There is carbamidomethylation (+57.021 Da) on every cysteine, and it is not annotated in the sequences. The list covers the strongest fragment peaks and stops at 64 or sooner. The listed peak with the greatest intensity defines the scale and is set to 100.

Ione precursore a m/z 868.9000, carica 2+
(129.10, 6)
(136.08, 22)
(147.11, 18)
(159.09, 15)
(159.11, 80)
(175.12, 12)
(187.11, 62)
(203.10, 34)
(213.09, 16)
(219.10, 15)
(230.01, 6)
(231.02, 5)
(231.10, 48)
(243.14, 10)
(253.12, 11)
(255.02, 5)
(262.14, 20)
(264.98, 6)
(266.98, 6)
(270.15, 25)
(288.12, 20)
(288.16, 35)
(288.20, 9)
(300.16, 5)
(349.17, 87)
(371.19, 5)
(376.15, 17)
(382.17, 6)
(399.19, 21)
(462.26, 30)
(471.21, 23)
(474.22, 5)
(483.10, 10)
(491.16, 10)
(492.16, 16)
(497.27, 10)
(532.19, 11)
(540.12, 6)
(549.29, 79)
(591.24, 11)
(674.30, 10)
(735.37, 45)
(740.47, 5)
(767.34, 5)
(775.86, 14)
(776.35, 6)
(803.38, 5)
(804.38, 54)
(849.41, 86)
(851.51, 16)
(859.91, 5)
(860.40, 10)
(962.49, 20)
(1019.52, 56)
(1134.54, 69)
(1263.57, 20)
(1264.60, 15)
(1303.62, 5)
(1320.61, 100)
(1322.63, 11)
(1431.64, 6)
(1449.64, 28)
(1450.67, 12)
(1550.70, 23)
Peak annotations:
- 147.11: y1 +K
- 262.14: y2 +D
- 349.17: y3 +S
- 462.26: y4 +I
- 549.29: y5 +S
- 735.37: y6 +W
- 849.41: y7 +N
- 962.49: y8 +I
- 1019.52: y9 +G
- 1134.54: y10 +D
- 1320.61: y12 +GE
- 1449.64: y13 +E
- 1550.70: y14 +T
- 775.86: y14^2
- 187.11: b2 +SV
- 288.16: b3 +T
- 474.22: b5 +EG
- 129.10: y1-H2O
- 1431.64: y13-H2O
- 767.34: y14-NH3^2
- 270.15: b3-H2O
- 399.19: b4-H2O
- 159.11: a2
- 859.91: precursor-H2O^2
- 860.40: precursor-NH3^2
- 203.10: internal TE-CO
- 213.09: internal TE-H2O
- 231.10: internal TE
- 288.12: internal TEG
- 159.09: W immonium
Peptide matches:
  SVTEGEDGINWSISDK (firm, 99%)
Formula: C73H113N19O30
Calculated mass: 1735.7901 Da
Matched intensity: 73%
Source protein: Zinc finger CCHC domain-containing protein 7 (ZCCHC7, Q8N3Z6)
Residues: 200-215
Measured neutral mass: 1735.785 Da
Residues whose order the peaks leave open: S1-V2

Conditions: The sample material stems from Homo sapiens. Fragmentation type: HCD.